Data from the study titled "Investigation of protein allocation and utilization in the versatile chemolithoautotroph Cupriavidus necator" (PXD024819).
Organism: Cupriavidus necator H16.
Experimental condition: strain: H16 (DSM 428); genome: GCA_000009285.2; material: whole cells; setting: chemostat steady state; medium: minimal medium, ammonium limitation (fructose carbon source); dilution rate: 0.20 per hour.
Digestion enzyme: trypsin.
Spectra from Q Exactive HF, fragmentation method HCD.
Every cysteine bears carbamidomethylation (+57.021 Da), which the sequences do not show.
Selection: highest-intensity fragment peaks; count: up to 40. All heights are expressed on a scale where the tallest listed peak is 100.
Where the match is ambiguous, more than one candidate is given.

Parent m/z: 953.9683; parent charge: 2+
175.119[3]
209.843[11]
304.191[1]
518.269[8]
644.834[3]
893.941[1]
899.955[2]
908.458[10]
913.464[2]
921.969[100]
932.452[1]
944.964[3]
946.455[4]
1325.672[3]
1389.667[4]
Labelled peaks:
y1 +R: 175.119
y5: 518.269
y9: 932.452
y12^2 +SRL: 644.834
b12: 1389.667
b12-64: 1325.672
precursor-64^2: 921.969
precursor-18^2: 944.964
Ranking:
1) M[Oxidation]IQTESRLEVADNTGAR (prob. 0.90)
Elemental formula: C76H131N25O30S; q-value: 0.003; Organism: Cupriavidus necator; Order not fixed by the main ion series: M1-E5, S6-L8, E9-D12, N13-A16